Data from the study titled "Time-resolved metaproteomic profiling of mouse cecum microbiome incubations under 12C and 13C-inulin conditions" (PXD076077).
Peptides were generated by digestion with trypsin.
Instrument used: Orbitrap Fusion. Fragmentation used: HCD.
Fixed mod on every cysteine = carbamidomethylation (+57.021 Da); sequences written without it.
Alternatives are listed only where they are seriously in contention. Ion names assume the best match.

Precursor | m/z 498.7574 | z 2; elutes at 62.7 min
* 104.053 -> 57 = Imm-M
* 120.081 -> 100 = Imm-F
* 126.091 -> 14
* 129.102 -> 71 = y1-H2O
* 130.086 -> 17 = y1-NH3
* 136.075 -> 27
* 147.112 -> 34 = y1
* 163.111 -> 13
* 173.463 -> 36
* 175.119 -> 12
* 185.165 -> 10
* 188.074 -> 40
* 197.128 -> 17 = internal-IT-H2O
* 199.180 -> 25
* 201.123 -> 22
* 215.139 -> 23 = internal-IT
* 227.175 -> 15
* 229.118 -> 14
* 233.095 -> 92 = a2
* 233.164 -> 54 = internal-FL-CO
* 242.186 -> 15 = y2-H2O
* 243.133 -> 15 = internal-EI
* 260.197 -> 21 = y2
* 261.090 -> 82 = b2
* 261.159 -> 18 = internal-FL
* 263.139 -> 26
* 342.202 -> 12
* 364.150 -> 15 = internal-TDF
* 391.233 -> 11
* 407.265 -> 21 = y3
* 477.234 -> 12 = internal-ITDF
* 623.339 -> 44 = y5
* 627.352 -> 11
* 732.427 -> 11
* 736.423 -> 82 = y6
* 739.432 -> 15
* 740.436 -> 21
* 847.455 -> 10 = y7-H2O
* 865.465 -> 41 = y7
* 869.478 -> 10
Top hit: MEITDFLK
ID confidence: high, 99%
Other contenders: nothing close
Precursor mass error: +0.5 ppm
Explained intensity: 71%
Cleavages seen: 6 of 7
Precursor neutral mass: 995.500 Da
Order taken from the database: T4-D5